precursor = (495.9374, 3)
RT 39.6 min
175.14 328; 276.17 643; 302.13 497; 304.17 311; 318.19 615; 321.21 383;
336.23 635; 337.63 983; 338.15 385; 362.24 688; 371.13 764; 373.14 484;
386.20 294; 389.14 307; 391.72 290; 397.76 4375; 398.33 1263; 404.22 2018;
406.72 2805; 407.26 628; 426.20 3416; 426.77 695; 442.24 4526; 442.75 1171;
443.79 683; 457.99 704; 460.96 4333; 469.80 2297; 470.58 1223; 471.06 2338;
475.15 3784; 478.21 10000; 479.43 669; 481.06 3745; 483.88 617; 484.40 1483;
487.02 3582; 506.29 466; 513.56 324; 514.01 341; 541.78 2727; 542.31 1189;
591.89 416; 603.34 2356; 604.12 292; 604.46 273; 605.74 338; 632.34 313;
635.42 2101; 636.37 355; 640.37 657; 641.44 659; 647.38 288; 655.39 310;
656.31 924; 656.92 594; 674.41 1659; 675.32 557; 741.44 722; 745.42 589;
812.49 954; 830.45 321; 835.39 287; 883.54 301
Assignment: [+304.2071]-ATYTAAQAQTR (near certain, 99%)
Error: -0.3 ppm
Intensity explained: 38%
Backbone bonds with an ion: 8 of 10
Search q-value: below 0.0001
Order taken from the database: A1-Y3
Marked peaks: 175.14 [y1] | 276.17 [y2] | 404.22 [y3] | 475.15 [y4] | 603.34 [y5] | 674.41 [y6] | 337.63 [y6++] | 745.42 [y7] | 640.37 [b3] | 741.44 [b4] | 812.49 [b5] | 406.72 [b5++] | 883.54 [b6] | 442.24 [b6++] | 506.29 [b7++] | 541.78 [b8++] | 656.31 [b10++] | 386.20 [y3-H2O] | 397.76 [b5-H2O++] | 675.32 [y6 isotope]

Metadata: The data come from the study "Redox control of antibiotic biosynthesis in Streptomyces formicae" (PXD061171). The sample was sourced from Streptomyces formicae. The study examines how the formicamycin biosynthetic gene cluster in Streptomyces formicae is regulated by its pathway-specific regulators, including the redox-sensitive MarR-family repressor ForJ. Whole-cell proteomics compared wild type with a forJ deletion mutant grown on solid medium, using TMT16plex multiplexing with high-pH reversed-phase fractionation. The sample: material: whole-cell biomass; medium: SFM agar; time: 5 days growth. Digestion enzyme: trypsin. Instrument and fragmentation method: Orbitrap Eclipse, CID. Expect fragment mass errors of up to 0.5 m/z.